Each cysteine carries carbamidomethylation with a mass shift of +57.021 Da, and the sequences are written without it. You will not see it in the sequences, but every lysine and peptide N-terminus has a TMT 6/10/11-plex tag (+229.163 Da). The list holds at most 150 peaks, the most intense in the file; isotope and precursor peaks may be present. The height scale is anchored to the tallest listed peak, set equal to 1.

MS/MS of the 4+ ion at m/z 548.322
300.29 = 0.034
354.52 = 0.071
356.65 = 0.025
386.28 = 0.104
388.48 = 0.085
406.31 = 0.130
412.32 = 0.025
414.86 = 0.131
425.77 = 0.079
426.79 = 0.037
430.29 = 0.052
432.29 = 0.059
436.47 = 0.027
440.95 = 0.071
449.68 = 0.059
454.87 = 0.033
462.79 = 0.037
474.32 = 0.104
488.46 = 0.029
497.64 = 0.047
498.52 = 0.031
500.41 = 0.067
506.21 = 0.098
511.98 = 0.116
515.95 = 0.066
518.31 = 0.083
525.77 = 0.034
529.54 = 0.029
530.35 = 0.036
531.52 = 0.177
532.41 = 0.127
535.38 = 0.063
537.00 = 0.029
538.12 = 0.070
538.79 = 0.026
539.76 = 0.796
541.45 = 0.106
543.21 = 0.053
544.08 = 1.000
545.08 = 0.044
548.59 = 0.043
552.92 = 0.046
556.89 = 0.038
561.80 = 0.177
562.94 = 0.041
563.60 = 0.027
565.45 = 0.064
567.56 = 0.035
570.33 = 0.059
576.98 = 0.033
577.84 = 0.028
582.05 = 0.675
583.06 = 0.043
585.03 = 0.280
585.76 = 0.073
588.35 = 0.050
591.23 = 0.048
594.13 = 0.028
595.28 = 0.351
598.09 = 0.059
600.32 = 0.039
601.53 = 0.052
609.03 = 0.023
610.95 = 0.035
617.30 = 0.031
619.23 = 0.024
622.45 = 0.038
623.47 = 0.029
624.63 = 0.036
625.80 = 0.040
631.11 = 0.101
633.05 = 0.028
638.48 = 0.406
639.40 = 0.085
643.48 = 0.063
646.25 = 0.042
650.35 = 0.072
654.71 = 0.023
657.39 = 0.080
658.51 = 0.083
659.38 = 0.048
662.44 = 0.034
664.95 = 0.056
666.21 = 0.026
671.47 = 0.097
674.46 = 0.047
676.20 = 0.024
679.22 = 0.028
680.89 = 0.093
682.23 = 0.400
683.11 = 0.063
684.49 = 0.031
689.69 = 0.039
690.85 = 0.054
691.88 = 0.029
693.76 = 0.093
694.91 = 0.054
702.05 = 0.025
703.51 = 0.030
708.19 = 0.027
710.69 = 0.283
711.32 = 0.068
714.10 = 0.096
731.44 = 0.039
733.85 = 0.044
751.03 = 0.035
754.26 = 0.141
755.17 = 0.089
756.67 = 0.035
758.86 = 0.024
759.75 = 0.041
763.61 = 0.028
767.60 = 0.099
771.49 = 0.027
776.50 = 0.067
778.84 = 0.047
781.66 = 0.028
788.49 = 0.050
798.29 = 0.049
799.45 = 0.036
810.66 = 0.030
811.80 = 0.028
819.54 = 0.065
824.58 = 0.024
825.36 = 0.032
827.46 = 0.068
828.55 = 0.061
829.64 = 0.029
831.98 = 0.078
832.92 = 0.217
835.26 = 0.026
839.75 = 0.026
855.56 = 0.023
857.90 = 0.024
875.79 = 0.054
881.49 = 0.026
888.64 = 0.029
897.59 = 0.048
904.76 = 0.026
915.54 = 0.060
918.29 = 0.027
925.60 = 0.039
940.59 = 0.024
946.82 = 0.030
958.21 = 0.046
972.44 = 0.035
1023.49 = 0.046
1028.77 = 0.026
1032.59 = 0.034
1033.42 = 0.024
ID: LSLNNGSITHLVIRPNGR
Certainty: 0.99
Alternative assignments: -
Calculated monoisotopic mass: 2189.2596 Da
Intensity explained: 31%
Cleavages seen: 8 of 17
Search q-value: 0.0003
Protein: Serine/threonine-protein phosphatase PGAM5, mitochondrial (PGAM5, Q96HS1)
Order taken from the database: L1-S2, L3-N4, H10-L11, V12-R18
Matched peaks:
ion	m/z
y7(2+)	406.31
y9(2+)	531.52
y10(2+)	582.05
y10(3+)	388.48
y11(2+)	638.48
y12(2+)	682.23
y13(2+)	710.69
y13(3+)	474.32
y14(2+)	767.60
b2	430.29
b4	657.39
b5	771.49
b6(2+)	414.86
p-H2O(4+)	544.08

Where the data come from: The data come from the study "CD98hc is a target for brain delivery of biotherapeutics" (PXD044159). The sample analysed here came from Homo sapiens. Protein cleavage by trypsin. The mass spectrometer used was Orbitrap Fusion, with CID as the fragmentation method. Expect fragment mass errors of up to 0.5 m/z.